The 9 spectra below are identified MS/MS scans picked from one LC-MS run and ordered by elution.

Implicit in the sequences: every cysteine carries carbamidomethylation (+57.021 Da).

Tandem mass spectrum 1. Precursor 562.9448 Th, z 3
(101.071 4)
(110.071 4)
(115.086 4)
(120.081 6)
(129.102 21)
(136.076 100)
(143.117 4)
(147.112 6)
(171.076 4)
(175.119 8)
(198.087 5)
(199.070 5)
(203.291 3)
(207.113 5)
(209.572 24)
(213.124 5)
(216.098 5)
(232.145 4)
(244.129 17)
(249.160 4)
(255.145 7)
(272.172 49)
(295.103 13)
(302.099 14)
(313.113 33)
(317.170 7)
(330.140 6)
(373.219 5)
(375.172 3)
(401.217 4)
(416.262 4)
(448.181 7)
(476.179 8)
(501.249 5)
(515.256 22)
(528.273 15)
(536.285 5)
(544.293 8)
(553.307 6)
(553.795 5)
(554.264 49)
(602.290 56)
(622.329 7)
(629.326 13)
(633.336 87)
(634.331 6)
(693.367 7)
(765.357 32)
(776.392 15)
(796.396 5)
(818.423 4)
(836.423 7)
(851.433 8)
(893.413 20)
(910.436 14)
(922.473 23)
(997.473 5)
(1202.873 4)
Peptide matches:
* GVSHLQATGAYSNEPR - firm
Fragment annotation: 175.119 y1, 272.172 y2, 401.217 y3, 515.256 y4, 602.290 y5, 765.357 y6, 893.413 y8, 244.129 b3, 622.329 b6, 693.367 b7, 851.433 b9, 922.473 b10, 255.145 y2-NH3, 129.102 a2, 101.071 imm(Q), 110.071 imm(H), 136.076 imm(Y)

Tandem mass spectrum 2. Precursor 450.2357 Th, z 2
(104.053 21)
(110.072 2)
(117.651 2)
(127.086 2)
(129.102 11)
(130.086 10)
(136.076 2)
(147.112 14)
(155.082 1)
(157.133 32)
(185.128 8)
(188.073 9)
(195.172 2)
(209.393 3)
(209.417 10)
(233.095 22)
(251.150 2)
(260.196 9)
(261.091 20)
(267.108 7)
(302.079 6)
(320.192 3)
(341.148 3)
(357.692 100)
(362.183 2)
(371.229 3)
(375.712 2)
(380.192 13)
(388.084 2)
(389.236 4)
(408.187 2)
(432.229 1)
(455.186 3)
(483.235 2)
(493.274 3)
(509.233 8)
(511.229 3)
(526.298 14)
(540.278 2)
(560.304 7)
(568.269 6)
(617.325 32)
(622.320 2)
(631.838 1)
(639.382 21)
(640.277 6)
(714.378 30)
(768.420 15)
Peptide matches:
* MELHELK - firm
Fragment annotation: 147.112 y1, 260.196 y2, 389.236 y3, 526.298 y4, 639.382 y5, 320.192 y5²⁺, 768.420 y6, 261.091 b2, 511.229 b4, 640.277 b5, 129.102 y1-H2O, 130.086 y1-NH3, 371.229 y3-H2O, 375.712 y6-H2O²⁺, 233.095 a2, 483.235 a4, 362.183 ELH-H2O internal, 380.192 ELH internal, 493.274 LHEL internal, 509.233 ELHE internal, 104.053 imm(M), 110.072 imm(H)

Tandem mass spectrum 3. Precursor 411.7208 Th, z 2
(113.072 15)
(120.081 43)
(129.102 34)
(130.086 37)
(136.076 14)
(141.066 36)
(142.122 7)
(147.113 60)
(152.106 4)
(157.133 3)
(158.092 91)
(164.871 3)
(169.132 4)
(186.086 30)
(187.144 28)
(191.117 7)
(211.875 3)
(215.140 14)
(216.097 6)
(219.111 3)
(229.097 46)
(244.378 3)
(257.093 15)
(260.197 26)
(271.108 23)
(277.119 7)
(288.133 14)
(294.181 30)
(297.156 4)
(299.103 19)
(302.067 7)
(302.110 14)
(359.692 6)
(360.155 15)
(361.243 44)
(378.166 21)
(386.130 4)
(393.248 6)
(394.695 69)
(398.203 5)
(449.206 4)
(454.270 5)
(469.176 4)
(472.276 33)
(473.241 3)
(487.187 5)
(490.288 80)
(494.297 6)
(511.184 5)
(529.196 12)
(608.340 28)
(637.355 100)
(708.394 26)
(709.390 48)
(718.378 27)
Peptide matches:
* NAFETIK - firm
Fragment annotation: 147.113 y1, 260.197 y2, 361.243 y3, 490.288 y4, 637.355 y5, 708.394 y6, 186.086 b2, 129.102 y1-H2O, 130.086 y1-NH3, 472.276 y4-H2O, 158.092 a2, 187.144 TI-CO internal, 191.117 AF-CO internal, 215.140 TI internal, 219.111 AF internal, 277.119 FE internal, 360.155 FET-H2O internal, 378.166 FET internal, 449.206 AFET internal, 120.081 imm(F)

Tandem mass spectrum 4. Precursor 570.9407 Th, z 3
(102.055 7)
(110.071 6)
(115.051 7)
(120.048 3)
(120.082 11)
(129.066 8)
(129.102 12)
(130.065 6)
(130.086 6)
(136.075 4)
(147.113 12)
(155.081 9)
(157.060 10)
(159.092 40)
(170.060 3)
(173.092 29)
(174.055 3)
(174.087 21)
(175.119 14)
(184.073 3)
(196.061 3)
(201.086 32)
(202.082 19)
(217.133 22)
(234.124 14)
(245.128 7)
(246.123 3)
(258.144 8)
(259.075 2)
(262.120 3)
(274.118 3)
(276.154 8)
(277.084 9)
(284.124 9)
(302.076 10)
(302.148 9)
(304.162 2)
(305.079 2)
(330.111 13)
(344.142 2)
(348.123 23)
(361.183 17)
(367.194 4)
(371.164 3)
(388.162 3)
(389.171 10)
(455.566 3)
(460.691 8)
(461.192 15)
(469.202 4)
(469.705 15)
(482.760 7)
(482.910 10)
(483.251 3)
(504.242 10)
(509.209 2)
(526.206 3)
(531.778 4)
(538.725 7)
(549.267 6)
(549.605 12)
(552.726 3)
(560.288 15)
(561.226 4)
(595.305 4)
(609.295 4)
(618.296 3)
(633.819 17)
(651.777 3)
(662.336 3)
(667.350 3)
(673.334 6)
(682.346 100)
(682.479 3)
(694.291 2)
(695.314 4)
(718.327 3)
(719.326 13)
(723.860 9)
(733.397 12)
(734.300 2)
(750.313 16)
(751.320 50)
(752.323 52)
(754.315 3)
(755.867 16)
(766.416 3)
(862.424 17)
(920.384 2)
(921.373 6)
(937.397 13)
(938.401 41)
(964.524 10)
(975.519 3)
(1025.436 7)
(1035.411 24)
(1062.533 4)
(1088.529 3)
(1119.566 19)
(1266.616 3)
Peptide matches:
* AEM[Oxidation]PFGSIEATREEK - firm
Fragment annotation: 147.113 y1, 276.154 y2, 662.336 y5, 733.397 y6, 367.194 y6²⁺, 862.424 y7, 975.519 y8, 1062.533 y9, 531.778 y9²⁺, 1119.566 y10, 560.288 y10²⁺, 1266.616 y11, 633.819 y11²⁺, 682.346 y12²⁺, 755.867 y13²⁺, 504.242 y13³⁺, 201.086 b2, 348.123 b3, 718.327 b13²⁺, 129.102 y1-H2O, 130.086 y1-NH3, 258.144 y2-H2O, 673.334 y12-H2O²⁺, 723.860 y13-CH4SO²⁺, 284.124 b3-CH4SO, 330.111 b3-H2O, 173.092 a2, 549.605 parent-CH4SO³⁺, 302.148 PFG internal, 102.055 imm(E), 120.082 imm(F)

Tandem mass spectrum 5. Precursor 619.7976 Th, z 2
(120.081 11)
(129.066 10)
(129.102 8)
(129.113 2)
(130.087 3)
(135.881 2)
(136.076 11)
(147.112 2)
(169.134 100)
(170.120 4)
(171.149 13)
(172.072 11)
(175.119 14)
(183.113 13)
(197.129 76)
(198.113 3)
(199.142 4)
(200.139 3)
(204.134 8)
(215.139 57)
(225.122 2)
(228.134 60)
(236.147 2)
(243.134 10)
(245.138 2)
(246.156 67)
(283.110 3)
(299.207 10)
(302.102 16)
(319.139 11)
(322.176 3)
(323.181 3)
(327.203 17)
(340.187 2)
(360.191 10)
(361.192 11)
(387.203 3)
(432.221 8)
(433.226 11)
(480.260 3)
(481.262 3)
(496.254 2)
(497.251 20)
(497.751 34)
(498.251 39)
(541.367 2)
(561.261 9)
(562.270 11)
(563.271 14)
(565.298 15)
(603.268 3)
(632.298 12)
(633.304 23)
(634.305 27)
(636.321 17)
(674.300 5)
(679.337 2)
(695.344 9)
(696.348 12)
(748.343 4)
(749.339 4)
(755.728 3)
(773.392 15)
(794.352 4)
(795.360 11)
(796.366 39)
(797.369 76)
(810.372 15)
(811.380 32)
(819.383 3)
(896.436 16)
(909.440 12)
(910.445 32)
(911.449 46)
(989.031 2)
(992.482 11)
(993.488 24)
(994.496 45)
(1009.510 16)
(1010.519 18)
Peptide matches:
* GNFFHAPTYGK - good
Fragment annotation: 147.112 y1, 204.134 y2, 565.298 y5, 773.392 y7, 387.203 y7²⁺, 172.072 b2, 319.139 b3, 603.268 b5, 674.300 b6, 129.102 y1-H2O, 130.087 y1-NH3, 120.081 imm(F), 136.076 imm(Y)

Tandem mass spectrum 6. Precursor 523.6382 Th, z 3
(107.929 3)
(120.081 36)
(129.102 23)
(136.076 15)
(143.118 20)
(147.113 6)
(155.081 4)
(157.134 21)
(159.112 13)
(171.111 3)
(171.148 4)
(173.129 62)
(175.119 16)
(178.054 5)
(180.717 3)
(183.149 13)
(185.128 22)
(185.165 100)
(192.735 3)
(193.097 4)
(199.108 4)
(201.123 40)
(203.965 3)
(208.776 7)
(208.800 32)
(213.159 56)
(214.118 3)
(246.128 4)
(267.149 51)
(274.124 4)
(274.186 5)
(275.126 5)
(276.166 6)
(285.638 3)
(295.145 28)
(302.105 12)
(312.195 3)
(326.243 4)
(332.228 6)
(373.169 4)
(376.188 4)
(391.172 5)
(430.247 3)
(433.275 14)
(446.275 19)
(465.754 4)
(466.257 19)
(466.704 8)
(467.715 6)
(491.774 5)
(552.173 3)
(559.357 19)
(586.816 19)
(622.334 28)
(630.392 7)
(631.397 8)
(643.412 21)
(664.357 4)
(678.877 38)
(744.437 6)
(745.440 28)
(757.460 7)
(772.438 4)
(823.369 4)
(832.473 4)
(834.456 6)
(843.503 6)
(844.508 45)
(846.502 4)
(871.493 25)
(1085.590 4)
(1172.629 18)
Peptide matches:
* IVIASDVNNPLTGKK - firm
Fragment annotation: 147.113 y1, 332.228 y3, 433.275 y4, 643.412 y6, 757.460 y7, 871.493 y8, 1085.590 y10, 1172.629 y11, 586.816 y11²⁺, 622.334 y12²⁺, 678.877 y13²⁺, 213.159 b2, 326.243 b3, 129.102 y1-H2O, 185.165 a2, 373.169 ASDV internal

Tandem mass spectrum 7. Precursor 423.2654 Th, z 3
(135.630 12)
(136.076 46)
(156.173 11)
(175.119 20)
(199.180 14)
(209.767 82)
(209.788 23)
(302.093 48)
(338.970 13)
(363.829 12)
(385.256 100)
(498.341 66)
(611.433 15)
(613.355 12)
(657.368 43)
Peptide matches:
* SRLTQAILPIR - good
Fragment annotation: 175.119 y1, 385.256 y3, 498.341 y4, 657.368 b6

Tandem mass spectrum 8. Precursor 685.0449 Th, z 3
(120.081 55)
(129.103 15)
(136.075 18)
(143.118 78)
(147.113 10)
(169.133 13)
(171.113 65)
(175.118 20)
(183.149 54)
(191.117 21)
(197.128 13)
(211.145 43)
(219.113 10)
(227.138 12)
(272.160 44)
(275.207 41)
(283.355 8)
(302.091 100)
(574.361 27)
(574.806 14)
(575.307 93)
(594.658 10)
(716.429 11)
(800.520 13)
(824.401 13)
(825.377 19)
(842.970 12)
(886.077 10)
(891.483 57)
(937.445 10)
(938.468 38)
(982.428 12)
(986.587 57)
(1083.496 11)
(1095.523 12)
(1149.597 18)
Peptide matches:
* GITPVEDNQLGEILLADKK - good
Fragment annotation: 147.113 y1, 275.207 y2, 574.361 y5, 800.520 y7, 986.587 y9, 842.970 y15²⁺, 891.483 y16²⁺, 594.658 y16³⁺, 171.113 b2, 272.160 b3, 129.103 y1-H2O, 143.118 a2

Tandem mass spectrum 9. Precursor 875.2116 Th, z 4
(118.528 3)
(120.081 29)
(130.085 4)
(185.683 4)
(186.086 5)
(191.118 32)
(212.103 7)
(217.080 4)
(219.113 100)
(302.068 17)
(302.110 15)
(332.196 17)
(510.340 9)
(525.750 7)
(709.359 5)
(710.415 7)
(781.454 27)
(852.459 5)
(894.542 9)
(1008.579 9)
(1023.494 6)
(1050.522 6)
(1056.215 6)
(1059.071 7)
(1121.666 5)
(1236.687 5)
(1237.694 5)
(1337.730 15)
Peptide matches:
* FALPNSEIMIHQPLGGAQGQATDINIAAEHILK - good
Fragment annotation: 510.340 y4, 710.415 y6, 781.454 y7, 894.542 y8, 1008.579 y9, 1121.666 y10, 1236.687 y11, 1337.730 y12, 1059.071 y21²⁺, 1056.215 y30³⁺, 219.113 b2, 332.196 b3, 130.085 y1-NH3, 852.459 y16-H2O²⁺, 191.118 a2, 186.086 QG internal, 212.103 PN internal, 217.080 SE internal, 120.081 imm(F), 1237.694 y11 isotope

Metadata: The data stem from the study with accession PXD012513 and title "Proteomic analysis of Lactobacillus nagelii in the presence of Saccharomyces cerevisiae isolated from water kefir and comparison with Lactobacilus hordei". Sample details: organism: Liquorilactobacillus hordei; strain: TMW 1.1822; material: whole culture cells; treatment: none (single culture); time: 10 hour; medium: water kefir medium. Digest: trypsin. Instrument: Q Exactive HF (fragmentation by HCD).